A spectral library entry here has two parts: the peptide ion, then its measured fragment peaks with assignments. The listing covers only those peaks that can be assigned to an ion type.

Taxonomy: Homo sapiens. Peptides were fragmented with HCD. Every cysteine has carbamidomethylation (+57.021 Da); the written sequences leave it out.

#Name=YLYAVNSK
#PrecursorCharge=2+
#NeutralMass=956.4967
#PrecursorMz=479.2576
       M/Z         RA        ion
================================
   129.103         13     y1-H2O
   130.087          5     y1-NH3
   136.076        100     imm(Y)
   147.114          5         y1
   171.114          2    int. AV
   202.083          3    int. NS
   207.114          6 int. YA-CO
   214.120          3    int. VN
   216.135          3     y2-H2O
   234.146          8         y2
   235.109         11    int. YA
   249.161         78         a2
   277.156          9         b2
   283.144          3 int. VNS-H2O
   285.157          2   int. AVN
   301.153          2   int. VNS
   330.179          2     y3-H2O
   331.162          9     y3-NH3
   334.178          4   int. YAV
   348.190         19         y3
   430.232          4     y4-NH3
   447.259         14         y4
   448.219          2  int. YAVN
   501.266          2     y5-NH3
   518.296         15         y5
   664.333          4     y6-NH3
   681.360         42         y6
   794.440          3         y7
Assignment confidence: firm, 99%